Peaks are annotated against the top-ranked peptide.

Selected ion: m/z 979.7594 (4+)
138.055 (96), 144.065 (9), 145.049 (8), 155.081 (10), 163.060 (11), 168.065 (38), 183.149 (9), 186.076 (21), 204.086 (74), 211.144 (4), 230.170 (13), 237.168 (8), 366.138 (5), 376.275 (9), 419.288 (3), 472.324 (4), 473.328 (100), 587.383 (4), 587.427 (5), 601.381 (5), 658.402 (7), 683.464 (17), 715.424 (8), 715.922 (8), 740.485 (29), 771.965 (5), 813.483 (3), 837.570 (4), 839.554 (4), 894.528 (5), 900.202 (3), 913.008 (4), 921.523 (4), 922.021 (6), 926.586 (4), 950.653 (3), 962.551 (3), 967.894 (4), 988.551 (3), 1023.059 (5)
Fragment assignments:
- y1, 376.275
- y2, 473.328
- y2²⁺, 237.168
- y4, 683.464
- y5, 740.485
- y6, 839.554
- y7, 926.586
- b1, 587.427
- b3, 837.570
- b3²⁺, 419.288
- b4, 950.653
- b6²⁺, 601.381
- b7²⁺, 658.402
- b8²⁺, 715.424
- b9²⁺, 771.965
- b10-H2O²⁺, 813.483
- b12-H2O²⁺, 921.523
- b12-NH3²⁺, 922.021
- oxonium HexNAc fragment, 138.055
- oxonium HexNAc fragment, 144.065
- oxonium HexNAc-2H2O, 168.065
- oxonium HexNAc-H2O, 186.076
- oxonium HexNAc, 204.086
- oxonium HexHexNAc, 366.138
- Y0³⁺, 900.202
- Y1³⁺, 967.894
- internal-GP, 155.081
- internal-PL-CO, 183.149
- internal-PL, 211.144
- cleaved tag, 230.170
- b8²⁺ 13C, 715.922
Sequences that fit:
1. (tmt)-K(tmt)LHINHNN(HexNAc2Hex5)LTESVGPLPK(tmt) isolated at M+1 [fairly confident, 90%]
Mods: a TMT 6/10/11-plex tag on the N-terminus, a TMT 6/10/11-plex tag on K1, an N-glycan of composition HexNAc2Hex5 on N8 and a TMT 6/10/11-plex tag on K18 | Formula: C159[13C]12H283N32[15N]3O67 | Theoretical neutral mass: 3914.0127 Da | Intensity explained: 92% | Bond coverage: 13 of 17 | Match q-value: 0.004 | Protein match: Lumican (LUM, P51884) | Position in protein: 120-137 | Measured neutral mass: 3915.008 Da (M+1 peak) | Residues whose order the peaks leave open: L2-H3, N5-H6, T10-E11, P15-L16

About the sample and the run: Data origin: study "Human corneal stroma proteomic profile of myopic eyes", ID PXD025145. Sample species: Homo sapiens. Conditions of this sample: run type: fraction series; material: corneal stroma tissue (surgical lenticule); clinical group: myopia; tmt channels: low myopia (3 pools) and high myopia (3 pools); fraction: fraction 14. Digestion enzyme: trypsin. Measured on Q Exactive (HCD).